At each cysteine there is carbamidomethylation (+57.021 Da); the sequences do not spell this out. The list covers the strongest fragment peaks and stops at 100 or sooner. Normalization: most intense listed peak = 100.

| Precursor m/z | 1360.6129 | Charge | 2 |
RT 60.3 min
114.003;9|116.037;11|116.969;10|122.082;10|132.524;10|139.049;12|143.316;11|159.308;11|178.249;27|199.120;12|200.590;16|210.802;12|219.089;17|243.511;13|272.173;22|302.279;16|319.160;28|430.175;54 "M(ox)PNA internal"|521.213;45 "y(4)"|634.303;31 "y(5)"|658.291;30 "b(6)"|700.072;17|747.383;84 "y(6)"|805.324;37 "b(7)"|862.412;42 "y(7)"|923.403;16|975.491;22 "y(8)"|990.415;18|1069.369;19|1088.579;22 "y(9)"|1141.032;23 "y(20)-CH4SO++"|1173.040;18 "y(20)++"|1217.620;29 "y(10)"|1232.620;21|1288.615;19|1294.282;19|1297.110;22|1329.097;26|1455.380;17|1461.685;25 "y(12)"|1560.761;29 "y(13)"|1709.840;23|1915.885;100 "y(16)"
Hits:
#1 IDM(ox)PNAM(ox)PEEVEDEIIDLIGCER - confident, 99%
Chemical formula: C112H182N28O44S3
Error: +3.1 ppm
Cleavages seen: 12 of 22
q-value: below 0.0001
Source protein: Elongation factor 4 (lepA, A0A2G9IG88)
Observed mass: 2719.211 Da
Order not shown by the fragments: I1-M3, P4-A6, P8-E10, E12-D13, G20-R23

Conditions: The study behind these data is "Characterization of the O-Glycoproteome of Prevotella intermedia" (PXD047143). Taxonomy: Prevotella intermedia ATCC 25611 = DSM 20706. Sample conditions: strain: ATCC 25611. Proteins were proteolysed with trypsin. The instrument used was Orbitrap Fusion Lumos.